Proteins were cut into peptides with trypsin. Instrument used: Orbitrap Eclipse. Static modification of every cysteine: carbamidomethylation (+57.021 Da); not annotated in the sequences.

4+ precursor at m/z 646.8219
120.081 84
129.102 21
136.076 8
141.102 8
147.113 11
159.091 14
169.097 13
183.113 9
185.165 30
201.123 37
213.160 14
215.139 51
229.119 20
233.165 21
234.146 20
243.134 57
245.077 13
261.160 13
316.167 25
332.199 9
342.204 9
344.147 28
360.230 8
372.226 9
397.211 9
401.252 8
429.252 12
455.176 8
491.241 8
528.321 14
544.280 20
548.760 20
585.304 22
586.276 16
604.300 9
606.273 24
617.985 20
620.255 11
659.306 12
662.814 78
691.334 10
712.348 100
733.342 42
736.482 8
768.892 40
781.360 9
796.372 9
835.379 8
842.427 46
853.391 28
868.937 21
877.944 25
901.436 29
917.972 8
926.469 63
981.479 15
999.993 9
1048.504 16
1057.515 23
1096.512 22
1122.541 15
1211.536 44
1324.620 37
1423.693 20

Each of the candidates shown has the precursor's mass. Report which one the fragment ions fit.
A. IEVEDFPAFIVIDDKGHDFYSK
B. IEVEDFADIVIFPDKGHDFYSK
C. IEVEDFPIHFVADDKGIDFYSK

A fits best.

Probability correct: 99%
Labelled peaks:
mz,ion
147.113,y1
234.146,y2
397.211,y3
544.280,y4
659.306,y5
796.372,y6
853.391,y7
981.479,y8
491.241,y8 2+
1096.512,y9
548.760,y9 2+
1211.536,y10
606.273,y10 2+
1324.620,y11
662.814,y11 2+
1423.693,y12
712.348,y12 2+
768.892,y13 2+
842.427,y14 2+
877.944,y15 2+
926.469,y16 2+
617.985,y16 3+
999.993,y17 2+
1057.515,y18 2+
243.134,b2
342.204,b3
586.276,b5
733.342,b6
901.436,b8
1048.504,b9
129.102,y1-H2O
835.379,y7-H2O
868.937,y15-H2O 2+
215.139,a2
141.102,internal PA-CO
169.097,internal PA
185.165,internal IV-CO
201.123,internal EV-CO
213.160,internal IV
229.119,internal EV
233.165,internal FI-CO
245.077,internal ED
261.160,internal FI
316.167,internal FPA
332.199,internal AFI
344.147,internal VED
360.230,internal FIV
429.252,internal PAFI
528.321,internal PAFIV
120.081,imm. F
136.076,imm. Y